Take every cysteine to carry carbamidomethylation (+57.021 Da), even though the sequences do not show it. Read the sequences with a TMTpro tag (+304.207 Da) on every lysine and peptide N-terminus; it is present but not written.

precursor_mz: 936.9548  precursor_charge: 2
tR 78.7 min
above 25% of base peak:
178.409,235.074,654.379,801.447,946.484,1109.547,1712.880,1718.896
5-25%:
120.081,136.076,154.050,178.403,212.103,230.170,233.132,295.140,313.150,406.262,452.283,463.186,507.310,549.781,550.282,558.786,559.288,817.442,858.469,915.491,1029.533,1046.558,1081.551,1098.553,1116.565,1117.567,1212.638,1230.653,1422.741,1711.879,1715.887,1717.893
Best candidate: TTFFGGNSISM[Oxidation]IDY, probability 99%
Theoretical neutral mass: 1871.8936 Da
Error: +0.8 ppm
Intensity explained: 29%
Bonds covered: 8 of 13
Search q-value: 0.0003
Organism: Homo sapiens
Observed mass: 1871.895 Da
Order taken from the database: I9-Y14
Fragment matches: imm(F) at 120.081, imm(Y) at 136.076, b1 at 406.262, int(SM[Oxidation]ID) at 463.186, b2 at 507.310, b3 at 654.379, b4 at 801.447, b5 at 858.469, b6 at 915.491, b7 at 1029.533, b8-18 at 1098.553, b8 at 1116.565, b8 M+1 at 1117.567

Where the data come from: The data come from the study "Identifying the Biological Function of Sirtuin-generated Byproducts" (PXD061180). Taxon: Homo sapiens. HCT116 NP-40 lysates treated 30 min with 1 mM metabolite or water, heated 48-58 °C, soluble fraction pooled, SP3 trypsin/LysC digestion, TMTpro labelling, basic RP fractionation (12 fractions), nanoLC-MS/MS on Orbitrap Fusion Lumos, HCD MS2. The sample: strain: HCT116; material: cell lysate; extract: soluble fraction after 48-58 °C heat gradient; multiplexed treatments: water control, O-acetyl-ADP-ribose, ADP-ribose, nicotinamide, NAD, AMP (1 mM each). The protease used was trypsin. Measured on Orbitrap Fusion Lumos (HCD).